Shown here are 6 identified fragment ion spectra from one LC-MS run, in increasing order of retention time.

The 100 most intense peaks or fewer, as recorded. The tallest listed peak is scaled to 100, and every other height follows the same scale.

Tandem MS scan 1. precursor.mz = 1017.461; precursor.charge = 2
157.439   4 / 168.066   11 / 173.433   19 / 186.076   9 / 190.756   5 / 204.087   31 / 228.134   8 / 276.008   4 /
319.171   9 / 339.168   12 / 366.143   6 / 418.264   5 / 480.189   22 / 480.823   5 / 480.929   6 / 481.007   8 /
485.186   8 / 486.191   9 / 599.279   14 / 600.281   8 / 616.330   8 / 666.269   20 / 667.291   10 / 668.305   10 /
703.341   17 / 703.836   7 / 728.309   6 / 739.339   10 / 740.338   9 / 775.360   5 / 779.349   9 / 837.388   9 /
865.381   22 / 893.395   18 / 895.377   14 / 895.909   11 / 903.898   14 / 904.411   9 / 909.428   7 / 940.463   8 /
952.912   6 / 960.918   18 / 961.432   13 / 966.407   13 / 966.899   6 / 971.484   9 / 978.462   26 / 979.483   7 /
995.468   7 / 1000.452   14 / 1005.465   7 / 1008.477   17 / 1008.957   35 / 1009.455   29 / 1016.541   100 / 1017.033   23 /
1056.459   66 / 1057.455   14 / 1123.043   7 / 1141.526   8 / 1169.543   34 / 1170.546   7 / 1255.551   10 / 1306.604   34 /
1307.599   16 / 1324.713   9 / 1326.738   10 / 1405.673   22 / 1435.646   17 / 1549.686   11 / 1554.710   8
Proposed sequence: LNQENEHIYNLWC[+58.0055]SGR
Posterior probability: 90%
Runners-up: none
Assignments: 319.17 -> y(3), 480.19 -> y(4), 666.27 -> y(5), 779.35 -> y(6), 893.40 -> y(7), 1056.46 -> y(8), 1169.54 -> y(9), 1306.60 -> y(10), 1435.65 -> y(11), 1549.69 -> y(12), 903.90 -> y(14)^2, 960.92 -> y(15)^2, 228.13 -> b(2), 599.28 -> b(5), 865.38 -> b(7), 978.46 -> b(8), 1141.53 -> b(9), 895.38 -> y(14)-NH3^2, 339.17 -> b(3)-NH3, 961.43 -> b(8)-NH3, 837.39 -> a(7), 1008.96 -> precursor-NH3^2, 486.19 -> int(NQEN), 600.28 -> b(5) M+1, 904.41 -> y(14)^2 M+1, 1009.46 -> precursor-NH3^2 M+1, 1057.46 -> y(8) M+1, 1170.55 -> y(9) M+1, 1307.60 -> y(10) M+1

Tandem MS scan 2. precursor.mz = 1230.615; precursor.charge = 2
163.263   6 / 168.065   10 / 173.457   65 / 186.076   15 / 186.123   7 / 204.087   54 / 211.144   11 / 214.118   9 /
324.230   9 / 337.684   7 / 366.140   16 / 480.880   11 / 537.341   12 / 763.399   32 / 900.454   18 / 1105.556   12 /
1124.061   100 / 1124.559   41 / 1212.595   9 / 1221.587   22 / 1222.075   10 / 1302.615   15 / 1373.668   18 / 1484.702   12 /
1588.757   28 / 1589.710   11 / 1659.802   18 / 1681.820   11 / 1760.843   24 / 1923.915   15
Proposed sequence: NVPILYTASQAC[+58.0055]LQHPDVAAYK
Posterior probability: 90%
Runners-up: none
Assignments: 763.40 -> y(7), 900.45 -> y(8), 1302.62 -> y(11), 1373.67 -> y(12), 1588.76 -> y(14), 1659.80 -> y(15), 1760.84 -> y(16), 1923.92 -> y(17), 1124.06 -> y(20)^2, 214.12 -> b(2), 537.34 -> b(5), 1484.70 -> y(13)-NH3, 186.12 -> a(2), 1221.59 -> precursor-H2O^2, 211.14 -> int(PI), 324.23 -> int(PIL), 1124.56 -> y(20)^2 M+1, 1222.08 -> precursor-H2O^2 M+1

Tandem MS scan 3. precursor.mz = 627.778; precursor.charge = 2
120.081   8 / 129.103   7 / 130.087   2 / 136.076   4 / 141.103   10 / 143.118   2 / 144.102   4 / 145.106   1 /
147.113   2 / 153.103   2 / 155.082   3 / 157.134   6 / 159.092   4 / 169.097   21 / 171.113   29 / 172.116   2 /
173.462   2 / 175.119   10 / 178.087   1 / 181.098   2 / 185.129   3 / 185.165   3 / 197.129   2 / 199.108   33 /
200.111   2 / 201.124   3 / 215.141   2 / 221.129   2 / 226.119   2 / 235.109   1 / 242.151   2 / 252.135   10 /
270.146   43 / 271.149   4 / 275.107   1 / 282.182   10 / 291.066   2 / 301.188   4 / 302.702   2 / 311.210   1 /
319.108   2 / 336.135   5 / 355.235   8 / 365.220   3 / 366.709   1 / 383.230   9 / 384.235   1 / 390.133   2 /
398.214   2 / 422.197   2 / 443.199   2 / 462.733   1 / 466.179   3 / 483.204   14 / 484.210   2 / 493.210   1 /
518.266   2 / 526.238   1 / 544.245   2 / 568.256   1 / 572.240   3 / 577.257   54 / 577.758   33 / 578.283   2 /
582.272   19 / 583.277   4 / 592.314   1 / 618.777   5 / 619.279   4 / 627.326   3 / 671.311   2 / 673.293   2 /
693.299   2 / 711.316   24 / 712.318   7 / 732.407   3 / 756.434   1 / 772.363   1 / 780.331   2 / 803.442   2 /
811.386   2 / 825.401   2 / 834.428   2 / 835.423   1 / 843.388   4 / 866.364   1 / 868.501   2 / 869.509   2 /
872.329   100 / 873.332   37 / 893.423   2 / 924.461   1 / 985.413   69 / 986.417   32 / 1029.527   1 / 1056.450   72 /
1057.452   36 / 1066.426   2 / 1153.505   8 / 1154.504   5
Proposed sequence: TPALC[+58.0055]EVFC[+58.0055]R
Posterior probability: 90%
Runners-up: none
Assignments: 175.12 -> y(1), 336.14 -> y(2), 483.20 -> y(3), 582.27 -> y(4), 711.32 -> y(5), 872.33 -> y(6), 985.41 -> y(7), 493.21 -> y(7)^2, 1056.45 -> y(8), 1153.51 -> y(9), 577.26 -> y(9)^2, 199.11 -> b(2), 270.15 -> b(3), 383.23 -> b(4), 544.25 -> b(5), 673.29 -> b(6), 772.36 -> b(7), 319.11 -> y(2)-NH3, 466.18 -> y(3)-NH3, 693.30 -> y(5)-H2O, 568.26 -> y(9)-H2O^2, 181.10 -> b(2)-H2O, 252.14 -> b(3)-H2O, 365.22 -> b(4)-H2O, 526.24 -> b(5)-H2O, 171.11 -> a(2), 242.15 -> a(3), 355.24 -> a(4), 618.78 -> precursor-H2O^2, 141.10 -> int(PA-CO), 157.13 -> int(AL-CO), 169.10 -> int(PA), 185.13 -> int(AL), 275.11 -> int(LC[+58.0055]), 282.18 -> int(PAL), 291.07 -> int(C[+58.0055]E), 390.13 -> int(C[+58.0055]EV), 443.20 -> int(PALC[+58.0055]), 572.24 -> int(PALC[+58.0055]E), 671.31 -> int(PALC[+58.0055]EV), 120.08 -> Imm-F, 172.12 -> a(2) M+1, 200.11 -> b(2) M+1, 271.15 -> b(3) M+1, 384.24 -> b(4) M+1, 484.21 -> y(3) M+1, 577.76 -> y(9)^2 M+1, 583.28 -> y(4) M+1, 619.28 -> precursor-H2O^2 M+1, 712.32 -> y(5) M+1, 873.33 -> y(6) M+1, 986.42 -> y(7) M+1, 1057.45 -> y(8) M+1, 1154.50 -> y(9) M+1

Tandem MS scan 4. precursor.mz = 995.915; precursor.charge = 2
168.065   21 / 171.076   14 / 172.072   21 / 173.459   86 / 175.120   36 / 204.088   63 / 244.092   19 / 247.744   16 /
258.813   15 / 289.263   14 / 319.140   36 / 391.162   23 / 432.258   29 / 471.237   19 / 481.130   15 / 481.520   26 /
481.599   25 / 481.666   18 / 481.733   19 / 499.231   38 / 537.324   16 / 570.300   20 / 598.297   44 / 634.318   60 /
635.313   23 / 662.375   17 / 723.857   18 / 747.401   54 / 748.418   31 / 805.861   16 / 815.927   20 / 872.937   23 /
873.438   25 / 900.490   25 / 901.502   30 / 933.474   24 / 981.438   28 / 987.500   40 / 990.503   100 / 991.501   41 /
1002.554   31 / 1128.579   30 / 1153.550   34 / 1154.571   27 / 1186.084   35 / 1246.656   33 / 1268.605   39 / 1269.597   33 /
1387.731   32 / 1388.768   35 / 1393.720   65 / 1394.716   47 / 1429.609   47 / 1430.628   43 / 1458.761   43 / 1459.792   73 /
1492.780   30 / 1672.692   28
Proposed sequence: NGFDQC[+58.0055]DYGWLSDASVR
Posterior probability: 90%
Runners-up: none
Assignments: 175.12 -> y(1), 432.26 -> y(4), 634.32 -> y(6), 747.40 -> y(7), 933.47 -> y(8), 990.50 -> y(9), 1268.61 -> y(11), 1429.61 -> y(12), 1672.69 -> y(14), 172.07 -> b(2), 319.14 -> b(3), 391.16 -> int(FDQ), 635.31 -> y(6) M+1, 991.50 -> y(9) M+1, 1269.60 -> y(11) M+1, 1430.63 -> y(12) M+1

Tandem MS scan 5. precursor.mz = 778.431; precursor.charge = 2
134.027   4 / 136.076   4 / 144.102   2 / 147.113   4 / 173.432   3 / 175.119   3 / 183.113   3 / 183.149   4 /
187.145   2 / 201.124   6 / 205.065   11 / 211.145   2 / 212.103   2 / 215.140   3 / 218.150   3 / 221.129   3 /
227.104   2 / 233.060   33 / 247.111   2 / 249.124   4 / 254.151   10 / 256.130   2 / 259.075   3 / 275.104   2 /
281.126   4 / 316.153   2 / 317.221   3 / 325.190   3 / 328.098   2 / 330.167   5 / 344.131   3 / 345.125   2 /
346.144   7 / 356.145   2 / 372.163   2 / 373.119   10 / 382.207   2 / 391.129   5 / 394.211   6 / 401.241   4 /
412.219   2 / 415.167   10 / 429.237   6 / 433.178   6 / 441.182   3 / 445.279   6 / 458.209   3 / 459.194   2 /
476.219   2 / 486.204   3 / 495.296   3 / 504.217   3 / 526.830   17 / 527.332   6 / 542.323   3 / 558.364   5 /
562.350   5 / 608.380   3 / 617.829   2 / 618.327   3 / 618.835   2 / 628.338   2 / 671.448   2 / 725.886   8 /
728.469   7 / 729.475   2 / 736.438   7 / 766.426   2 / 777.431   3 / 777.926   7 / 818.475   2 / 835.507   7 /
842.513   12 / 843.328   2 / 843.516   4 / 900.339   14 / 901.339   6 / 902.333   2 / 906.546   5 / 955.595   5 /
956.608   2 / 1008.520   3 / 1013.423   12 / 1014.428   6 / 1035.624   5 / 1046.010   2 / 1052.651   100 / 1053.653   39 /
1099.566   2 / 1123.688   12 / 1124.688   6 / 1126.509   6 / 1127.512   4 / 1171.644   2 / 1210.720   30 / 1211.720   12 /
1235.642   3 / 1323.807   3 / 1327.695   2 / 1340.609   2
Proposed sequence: AC[+58.0055]ISAPINGLLQVAK
Posterior probability: 90%
Runners-up: none
Assignments: 147.11 -> y(1), 218.15 -> y(2), 317.22 -> y(3), 445.28 -> y(4), 558.36 -> y(5), 671.45 -> y(6), 728.47 -> y(7), 842.51 -> y(8), 955.60 -> y(9), 1052.65 -> y(10), 526.83 -> y(10)^2, 1123.69 -> y(11), 562.35 -> y(11)^2, 1210.72 -> y(12), 1323.81 -> y(13), 233.06 -> b(2), 346.14 -> b(3), 433.18 -> b(4), 504.22 -> b(5), 201.12 -> y(2)-NH3, 1035.62 -> y(10)-NH3, 415.17 -> b(4)-H2O, 486.20 -> b(5)-H2O, 205.07 -> a(2), 476.22 -> a(5), 183.15 -> int(PI-CO), 211.15 -> int(PI), 247.11 -> int(C[+58.0055]I-CO), 256.13 -> int(SAP), 275.10 -> int(C[+58.0055]I), 325.19 -> int(PIN), 382.21 -> int(PING), 495.30 -> int(PINGL), 608.38 -> int(PINGLL), 527.33 -> y(10)^2 M+1, 729.48 -> y(7) M+1, 843.52 -> y(8) M+1, 956.61 -> y(9) M+1, 1053.65 -> y(10) M+1, 1124.69 -> y(11) M+1, 1211.72 -> y(12) M+1

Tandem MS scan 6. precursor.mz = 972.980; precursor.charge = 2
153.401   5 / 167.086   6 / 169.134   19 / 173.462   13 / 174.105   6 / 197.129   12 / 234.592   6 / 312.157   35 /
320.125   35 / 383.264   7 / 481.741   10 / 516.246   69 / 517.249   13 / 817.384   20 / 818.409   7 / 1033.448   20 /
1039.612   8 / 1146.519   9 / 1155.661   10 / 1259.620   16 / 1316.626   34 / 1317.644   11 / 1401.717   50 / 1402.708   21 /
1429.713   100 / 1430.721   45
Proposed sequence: RLWDVSC[+58.0055]DLLGLPVDW
Posterior probability: 90%
Runners-up: none
Assignments: 320.13 -> y(2), 516.25 -> y(4), 1033.45 -> b(8), 1146.52 -> b(9), 1259.62 -> b(10), 1316.63 -> b(11), 1429.71 -> b(12), 1401.72 -> a(12), 169.13 -> int(PV-CO), 197.13 -> int(PV), 312.16 -> int(PVD), 517.25 -> y(4) M+1, 1317.64 -> b(11) M+1, 1402.71 -> a(12) M+1, 1430.72 -> b(12) M+1

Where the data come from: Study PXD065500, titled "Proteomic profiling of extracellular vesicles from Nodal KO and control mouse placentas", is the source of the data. Species sampled: Mus musculus. The sample: material: placental extracellular vesicles; time: embryonic day 10.5; extract: size exclusion chromatography EVs, gel band. Digestion: trypsin. Source instrument: Orbitrap Fusion.